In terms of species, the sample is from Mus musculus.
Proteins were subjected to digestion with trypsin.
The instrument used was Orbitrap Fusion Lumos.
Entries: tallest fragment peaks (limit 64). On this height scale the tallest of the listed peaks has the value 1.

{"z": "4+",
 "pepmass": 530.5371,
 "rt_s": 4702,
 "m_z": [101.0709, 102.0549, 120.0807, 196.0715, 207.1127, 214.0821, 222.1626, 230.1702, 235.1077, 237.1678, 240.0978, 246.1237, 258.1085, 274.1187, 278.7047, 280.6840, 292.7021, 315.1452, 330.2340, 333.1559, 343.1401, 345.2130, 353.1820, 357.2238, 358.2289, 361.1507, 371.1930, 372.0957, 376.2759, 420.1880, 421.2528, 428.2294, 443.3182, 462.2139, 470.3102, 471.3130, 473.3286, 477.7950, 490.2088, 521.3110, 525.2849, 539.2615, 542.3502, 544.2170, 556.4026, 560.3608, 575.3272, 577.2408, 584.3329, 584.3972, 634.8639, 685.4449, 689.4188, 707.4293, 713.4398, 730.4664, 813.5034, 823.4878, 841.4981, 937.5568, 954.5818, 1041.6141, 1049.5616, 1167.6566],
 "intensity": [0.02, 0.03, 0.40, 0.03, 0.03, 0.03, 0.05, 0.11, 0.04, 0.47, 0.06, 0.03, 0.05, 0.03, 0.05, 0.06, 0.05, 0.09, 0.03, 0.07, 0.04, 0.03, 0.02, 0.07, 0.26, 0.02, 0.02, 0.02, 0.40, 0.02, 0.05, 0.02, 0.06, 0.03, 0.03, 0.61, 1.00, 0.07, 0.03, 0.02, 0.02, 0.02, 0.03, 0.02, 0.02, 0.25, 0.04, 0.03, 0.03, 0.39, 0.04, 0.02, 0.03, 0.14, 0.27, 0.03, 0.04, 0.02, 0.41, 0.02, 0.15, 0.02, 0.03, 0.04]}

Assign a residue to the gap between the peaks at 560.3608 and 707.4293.
The residue mass of phenylalanine (F) is 147.0684, which matches the gap of 147.0685.

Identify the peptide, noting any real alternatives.
* (+229.16)-QIIEQLSS(+79.97)GFFSPK(+229.16) (firm)

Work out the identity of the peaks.
101.0709 -> Q immonium | 102.0549 -> E immonium | 120.0807 -> F immonium | 207.1127 -> int FS-CO | 230.1702 -> cleaved tag | 235.1077 -> int FS | 237.1678 -> y2++ | 240.0978 -> int EQ-H2O | 258.1085 -> int EQ | 280.6840 -> y3++ | 330.2340 -> a1 | 345.2130 -> y4-H2O++ | 353.1820 -> int IEQ-H2O | 358.2289 -> b1 | 371.1930 -> int IEQ | 372.0957 -> int S(+79.97)GF | 376.2759 -> y1 | 443.3182 -> a2 | 471.3130 -> b2 | 473.3286 -> y2 | 542.3502 -> y3-H2O | 556.4026 -> a3 | 560.3608 -> y3 | 584.3972 -> b3 | 685.4449 -> a4 | 689.4188 -> y4-H2O | 707.4293 -> y4 | 713.4398 -> b4 | 813.5034 -> a5 | 823.4878 -> b5-H2O | 841.4981 -> b5 | 937.5568 -> b6-NH3 | 954.5818 -> b6 | 1041.6141 -> b7 | 1167.6566 -> b9-H3PO4

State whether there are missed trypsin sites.
There are none.

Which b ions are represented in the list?
b1, b2, b3, b4, b5, b6 and b7.

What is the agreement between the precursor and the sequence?
A theoretical m/z of 530.5365 puts the error at +1.2 ppm.

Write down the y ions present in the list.
y1, y2, y3 and y4.